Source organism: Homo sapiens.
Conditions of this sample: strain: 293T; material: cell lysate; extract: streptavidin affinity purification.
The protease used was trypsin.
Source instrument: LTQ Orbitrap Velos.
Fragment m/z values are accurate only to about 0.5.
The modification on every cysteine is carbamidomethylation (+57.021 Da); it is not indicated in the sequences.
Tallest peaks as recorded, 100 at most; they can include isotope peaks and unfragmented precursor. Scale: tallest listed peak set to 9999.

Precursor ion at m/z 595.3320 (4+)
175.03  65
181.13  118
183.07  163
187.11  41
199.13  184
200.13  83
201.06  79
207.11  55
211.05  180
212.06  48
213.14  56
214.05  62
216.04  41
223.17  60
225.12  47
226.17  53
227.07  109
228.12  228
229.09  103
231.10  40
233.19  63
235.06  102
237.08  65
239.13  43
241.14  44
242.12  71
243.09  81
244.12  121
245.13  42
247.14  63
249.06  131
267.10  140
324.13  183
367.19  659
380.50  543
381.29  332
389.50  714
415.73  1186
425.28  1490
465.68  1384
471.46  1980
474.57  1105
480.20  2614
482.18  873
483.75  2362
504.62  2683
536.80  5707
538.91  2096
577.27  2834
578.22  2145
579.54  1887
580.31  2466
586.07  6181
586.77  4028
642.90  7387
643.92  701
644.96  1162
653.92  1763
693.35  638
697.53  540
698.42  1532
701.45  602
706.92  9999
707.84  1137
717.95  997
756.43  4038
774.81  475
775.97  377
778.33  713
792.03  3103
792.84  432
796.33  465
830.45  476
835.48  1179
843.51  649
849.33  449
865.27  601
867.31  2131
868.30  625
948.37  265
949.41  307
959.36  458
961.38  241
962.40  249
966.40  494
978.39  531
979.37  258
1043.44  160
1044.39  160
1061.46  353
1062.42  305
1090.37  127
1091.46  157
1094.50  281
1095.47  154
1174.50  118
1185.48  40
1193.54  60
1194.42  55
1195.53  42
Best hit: K[Label:2H(4)]FDVNTSAVQVLIEHIGNLDR[Label:13C(6)]
Estimated probability: 99%
PTMs: a SILAC label on K1 and a heavy SILAC label on R21 | Calculated mass: 2377.2999 Da | Backbone bonds with an ion: 10 of 20 | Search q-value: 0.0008 | Protein's organism: Homo sapiens
Peaks accounted for:
- y(12)++, 706.92
- y(11)++, 642.90
- y(9)++, 536.80
- y(13)++, 756.43
- y(14)++, 792.03
- y(13)+++, 504.62
- y(8)++, 480.20
- y(5)+, 580.31
- b(9)++, 483.75
- b(8)+, 867.31
- b(10)-H2O++, 538.91
- b(12)++, 653.92
- y(7)++, 415.73
- y(15)++, 835.48
- b(12)-H2O++, 644.96
- b(7)-H2O+, 778.33
- a(3)+, 367.19
- b(15)++, 843.51
- y(6)+, 693.35
- b(8)+ 13C, 868.30
- b(13)-H2O++, 701.45
- b(9)+, 966.40
- y(7)+, 830.45
- b(7)+, 796.33
- y(8)+, 959.36
- b(9)-NH3+, 949.41
- b(10)+, 1094.50
- b(10)+ 13C, 1095.47